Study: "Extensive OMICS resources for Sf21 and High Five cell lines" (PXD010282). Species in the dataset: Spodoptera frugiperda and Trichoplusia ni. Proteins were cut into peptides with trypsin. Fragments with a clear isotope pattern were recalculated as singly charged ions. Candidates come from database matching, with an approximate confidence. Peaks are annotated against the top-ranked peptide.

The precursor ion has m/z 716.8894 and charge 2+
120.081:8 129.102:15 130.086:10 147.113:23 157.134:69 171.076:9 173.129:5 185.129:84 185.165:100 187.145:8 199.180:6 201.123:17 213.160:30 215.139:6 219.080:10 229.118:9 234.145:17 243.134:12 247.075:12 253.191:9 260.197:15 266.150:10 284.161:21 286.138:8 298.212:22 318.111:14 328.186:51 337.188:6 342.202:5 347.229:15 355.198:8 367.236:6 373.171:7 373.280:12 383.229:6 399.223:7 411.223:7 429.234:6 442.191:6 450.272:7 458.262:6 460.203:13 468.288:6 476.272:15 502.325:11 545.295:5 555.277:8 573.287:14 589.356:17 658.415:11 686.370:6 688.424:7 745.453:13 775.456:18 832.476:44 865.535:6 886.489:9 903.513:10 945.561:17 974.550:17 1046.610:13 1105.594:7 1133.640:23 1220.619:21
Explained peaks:
147.113: y1 +K
234.145: y2 +S
347.229: y3 +L
476.272: y4 +E
589.356: y5 +L
688.424: y6 +V
775.456: y7 +S
903.513: y8 +Q
974.550: y9 +A
1105.594: y10 +M
1220.619: y11 +D
213.160: b2 +VI
328.186: b3 +D
129.102: y1-H2O
130.086: y1-NH3
458.262: y4-H2O
886.489: y8-NH3
185.165: a2
318.111: int(DMA)
342.202: int(VLE)
429.234: int(SVLE)
ID: VIDMAQSVLELSK
ID confidence: 99%
Competing matches: none
Molecular formula: C62H109N15O21S | Calculated mass: 1431.7643 Da | Precursor mass error: -0.0 ppm | Cleavages seen: 11 of 12 | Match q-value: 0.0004 | Residues whose order the peaks leave open: V1-I2